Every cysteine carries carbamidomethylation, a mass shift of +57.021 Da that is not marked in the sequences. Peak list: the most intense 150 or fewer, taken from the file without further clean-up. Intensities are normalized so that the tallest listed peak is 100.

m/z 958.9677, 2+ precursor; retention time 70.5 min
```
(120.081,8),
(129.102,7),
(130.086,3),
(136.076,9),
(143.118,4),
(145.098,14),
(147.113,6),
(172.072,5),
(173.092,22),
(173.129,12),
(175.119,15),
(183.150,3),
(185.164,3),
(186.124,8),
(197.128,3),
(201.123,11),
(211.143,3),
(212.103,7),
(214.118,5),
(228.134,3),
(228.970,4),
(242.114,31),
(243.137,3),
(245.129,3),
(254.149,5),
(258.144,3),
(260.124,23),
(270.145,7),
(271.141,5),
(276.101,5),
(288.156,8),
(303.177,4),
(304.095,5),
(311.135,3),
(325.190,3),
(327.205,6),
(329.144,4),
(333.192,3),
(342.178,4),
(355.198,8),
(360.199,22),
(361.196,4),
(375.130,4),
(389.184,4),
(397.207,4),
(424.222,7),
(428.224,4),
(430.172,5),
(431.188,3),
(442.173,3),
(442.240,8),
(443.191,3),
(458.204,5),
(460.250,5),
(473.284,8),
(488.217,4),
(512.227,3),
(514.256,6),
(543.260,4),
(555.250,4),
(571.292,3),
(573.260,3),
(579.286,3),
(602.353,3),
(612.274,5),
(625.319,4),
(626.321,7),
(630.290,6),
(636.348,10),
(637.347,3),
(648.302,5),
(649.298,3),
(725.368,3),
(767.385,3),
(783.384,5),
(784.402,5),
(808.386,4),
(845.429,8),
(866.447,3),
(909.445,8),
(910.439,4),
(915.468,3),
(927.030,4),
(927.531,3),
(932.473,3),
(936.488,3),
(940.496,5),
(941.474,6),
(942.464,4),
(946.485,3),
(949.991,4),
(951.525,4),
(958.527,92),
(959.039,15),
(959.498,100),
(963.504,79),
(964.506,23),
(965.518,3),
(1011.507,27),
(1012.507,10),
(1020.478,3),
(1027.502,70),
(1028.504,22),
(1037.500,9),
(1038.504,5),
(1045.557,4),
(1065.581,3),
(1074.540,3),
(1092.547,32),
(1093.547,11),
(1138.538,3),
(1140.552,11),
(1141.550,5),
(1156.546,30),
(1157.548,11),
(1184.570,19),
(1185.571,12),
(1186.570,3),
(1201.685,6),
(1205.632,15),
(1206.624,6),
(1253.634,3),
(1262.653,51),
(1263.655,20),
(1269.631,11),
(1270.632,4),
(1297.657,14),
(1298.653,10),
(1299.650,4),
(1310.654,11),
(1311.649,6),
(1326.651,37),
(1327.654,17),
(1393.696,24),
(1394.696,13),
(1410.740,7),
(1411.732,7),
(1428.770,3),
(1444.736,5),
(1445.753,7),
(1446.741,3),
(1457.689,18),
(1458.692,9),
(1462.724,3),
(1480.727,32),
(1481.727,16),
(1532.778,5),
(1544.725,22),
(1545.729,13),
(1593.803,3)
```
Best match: TASISMGLEPFM(ox)YIGGAR - very high
Mods: oxidation on M12
Chemical formula: C84H133N21O26S2
Mass error: +1.9 ppm
Share of listed intensity explained: 53%
Backbone bonds with an ion: 14 of 17
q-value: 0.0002
Measured neutral mass: 1915.921 Da
Matched peaks:
F immonium 120.081
Y immonium 136.076
a2+ 145.098
b2+ 173.092
y1+ 175.119
internal-IGG 228.134
b3-H2O+ 242.114
b3+ 260.124
internal-SIS-H2O 270.145
internal-SMG 276.101
internal-SIS 288.156
y3+ 303.177
b4-H2O+ 355.198
y4+ 360.199
internal-ISMG 389.184
internal-GLEP 397.207
y5+ 473.284
y9++ 514.256
b7-H2O+ 630.290
y6+ 636.348
y6+ isotope 637.347
b7+ 648.302
y7+ 783.384
y8-CH4SO+ 866.447
y9-CH4SO+ 963.504
y9-CH4SO+ isotope 964.506
y9+ 1027.502
y9+ isotope 1028.504
y10-CH4SO+ 1092.547
y10-CH4SO+ isotope 1093.547
y10-H2O+ 1138.538
y10+ 1156.546
y10+ isotope 1157.548
y11-CH4SO+ 1205.632
y12-CH4SO+ 1262.653
y12-CH4SO+ isotope 1263.655
y11+ 1269.631
y11+ isotope 1270.632
y12+ 1326.651
y12+ isotope 1327.654
y13-CH4SO+ 1393.696
y13-CH4SO+ isotope 1394.696
y13+ 1457.689
y13+ isotope 1458.692
y14-CH4SO+ 1480.727
y14-CH4SO+ isotope 1481.727
y14+ 1544.725
y14+ isotope 1545.729
y15-CH4SO+ 1593.803

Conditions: Sample conditions: organism: Metallosphaera javensis; material: whole cells; treatment: none (host monoculture). The peptides result from digestion with trypsin. MS instrument: Orbitrap Exploris 480 | fragmentation: HCD.